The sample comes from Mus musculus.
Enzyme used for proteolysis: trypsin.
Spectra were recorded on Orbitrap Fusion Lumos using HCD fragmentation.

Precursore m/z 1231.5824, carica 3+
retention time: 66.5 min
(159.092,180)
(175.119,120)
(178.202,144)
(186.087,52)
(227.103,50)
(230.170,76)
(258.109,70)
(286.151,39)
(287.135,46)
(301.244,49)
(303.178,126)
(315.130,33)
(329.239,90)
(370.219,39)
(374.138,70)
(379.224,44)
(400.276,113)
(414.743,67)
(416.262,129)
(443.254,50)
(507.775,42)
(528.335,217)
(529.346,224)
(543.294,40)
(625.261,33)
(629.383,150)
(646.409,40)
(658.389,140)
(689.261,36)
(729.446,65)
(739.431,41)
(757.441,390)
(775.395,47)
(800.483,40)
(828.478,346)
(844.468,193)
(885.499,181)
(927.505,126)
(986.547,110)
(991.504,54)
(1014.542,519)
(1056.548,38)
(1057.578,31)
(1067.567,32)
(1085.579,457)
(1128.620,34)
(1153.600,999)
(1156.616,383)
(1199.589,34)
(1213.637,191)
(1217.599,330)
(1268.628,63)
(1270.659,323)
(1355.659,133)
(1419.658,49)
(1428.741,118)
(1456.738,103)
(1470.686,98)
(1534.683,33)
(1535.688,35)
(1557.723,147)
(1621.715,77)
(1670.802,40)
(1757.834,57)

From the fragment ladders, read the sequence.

The neutral mass is 3691.725 Da for the 3+ precursor at m/z 1231.5824.

The y ions, taken from the C-terminus, build up from water plus a proton (19.018):
y1 175.119: +156.101 = R
y2 303.178: +128.059 = Q
y3 416.262: +113.084 = L/I
y4 529.346: +113.084 = L/I
y5 658.389: +129.043 = E
y6 844.468: +186.079 = W
y7 991.504: +147.036 = M(+15.99)
y9 1217.599: +226.095 = a gap, perhaps E + P
y11 1419.658: +202.059 = a gap, perhaps A + M, or D + S
y12 1534.683: +115.025 = D
y13 1621.715: +87.032 = S
Delta (MH+ - last y): 2071.02 = unidentified residues

The b series is read from the N-terminus and starts from a proton (1.007):
b1 329.239: +328.232 = V with the terminal +229.16
b2 400.276: +71.037 = A
b3 528.335: +128.059 = Q
b4 629.383: +101.048 = T
b5 757.441: +128.058 = Q
b6 828.478: +71.037 = A
b7 885.499: +57.021 = G
b8 1014.542: +129.043 = E
b9 1085.579: +71.037 = A
b10 1156.616: +71.037 = A
b11 1213.637: +57.021 = G
b12 1270.659: +57.022 = G
b13 1456.738: +186.079 = W

Between the cleavages of b 1456.738 and y 1621.715, by the precursor mass: 615.29 = unidentified residues

Partial sequence: (tmt)-VAQTQAGEAAGGW<gap 615.29>SD<gap 202.059><gap 226.095>M(ox)WELLQR. L = Leu or Ile.

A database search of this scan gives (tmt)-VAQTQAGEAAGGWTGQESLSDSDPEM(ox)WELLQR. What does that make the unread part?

615.29 = TGQESL (calculated 615.286)
202.059 = SD (calculated 202.059)
226.095 = PE (calculated 226.095)
Calculated mass 3691.726 Da; observed 3691.725 Da.

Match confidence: 99%
Peak identities:
1153.600 → y9-CH4SO
1014.542 → b8
1085.579 → b9
757.441 → b5
1156.616 → b10
828.478 → b6
1217.599 → y9
1270.659 → b12
529.346 → y4
528.335 → b3
844.468 → y6
1213.637 → b11
885.499 → b7
159.092 → imm. W
629.383 → b4
1557.723 → y13-CH4SO
658.389 → y5
1355.659 → y11-CH4SO
416.262 → y3
927.505 → y7-CH4SO
303.178 → y2
175.119 → y1
1428.741 → a13
400.276 → b2
986.547 → a8
1456.738 → b13
1470.686 → y12-CH4SO
329.239 → b1
1621.715 → y13
230.170 → cleaved tag
258.109 → int QE
374.138 → int PEM(ox)
729.446 → a5
1268.628 → y10-CH4SO
1757.834 → y15-CH4SO
991.504 → y7
186.087 → int GQ
227.103 → int PE
301.244 → a1
1419.658 → y11
287.135 → int TGQ
739.431 → b5-H2O
1670.802 → y14-CH4SO
800.483 → a6
286.151 → y2-NH3
1056.548 → y8-CH4SO
689.261 → int PEM(ox)WE
1535.688 → y12 13C
1199.589 → y9-H2O
1128.620 → a10
315.130 → int GQE
1534.683 → y12
1067.567 → b9-H2O
1057.578 → a9